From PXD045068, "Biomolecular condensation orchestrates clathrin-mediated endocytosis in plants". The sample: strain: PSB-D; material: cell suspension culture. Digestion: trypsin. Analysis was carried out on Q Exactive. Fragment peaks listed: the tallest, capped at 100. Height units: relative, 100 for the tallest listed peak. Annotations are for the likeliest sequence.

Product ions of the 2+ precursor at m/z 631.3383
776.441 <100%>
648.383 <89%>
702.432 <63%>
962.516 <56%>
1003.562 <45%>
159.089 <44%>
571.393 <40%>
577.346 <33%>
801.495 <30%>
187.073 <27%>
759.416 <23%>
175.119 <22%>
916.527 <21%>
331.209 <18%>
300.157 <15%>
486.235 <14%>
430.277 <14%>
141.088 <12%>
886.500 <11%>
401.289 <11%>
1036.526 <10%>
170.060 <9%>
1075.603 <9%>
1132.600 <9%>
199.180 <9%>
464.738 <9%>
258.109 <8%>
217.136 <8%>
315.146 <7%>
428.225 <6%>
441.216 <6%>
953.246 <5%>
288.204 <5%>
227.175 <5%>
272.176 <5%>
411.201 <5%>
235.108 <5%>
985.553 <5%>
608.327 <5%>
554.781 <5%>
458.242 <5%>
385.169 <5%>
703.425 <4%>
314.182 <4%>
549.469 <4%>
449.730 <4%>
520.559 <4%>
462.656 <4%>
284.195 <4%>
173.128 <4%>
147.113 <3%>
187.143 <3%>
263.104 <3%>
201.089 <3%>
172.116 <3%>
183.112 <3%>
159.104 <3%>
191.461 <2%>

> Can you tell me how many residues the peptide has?
11 residues long.

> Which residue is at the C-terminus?
Arginine, written R.

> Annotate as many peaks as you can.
{"y1": 175.119, "y3": 331.209, "y4": 430.277, "y5": 577.346, "y6": 648.383, "y7": 776.441, "y8": 962.516, "y9": 1075.603, "b2": 187.073, "b3": 300.157, "b4": 486.235, "y3-NH3": 314.182, "y7-NH3": 759.416, "a4": 458.242, "int. WQ": 315.146}

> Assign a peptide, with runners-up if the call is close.
GELWQAFVGVR [very high, 99%]

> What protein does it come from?
Rab-GAP TBC domain-containing protein (AXX17_At3g49570, A0A178V6P5), residues 251 to 261; it is shared, with other genes numbering 6.

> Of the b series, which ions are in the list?
b2, b3 and b4.

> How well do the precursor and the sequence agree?
A theoretical m/z of 631.3380 puts the error at +0.4 ppm.

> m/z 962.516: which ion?
m/z 962.516: y8, the last 8 residues (WQAFVGVR), charge 1+.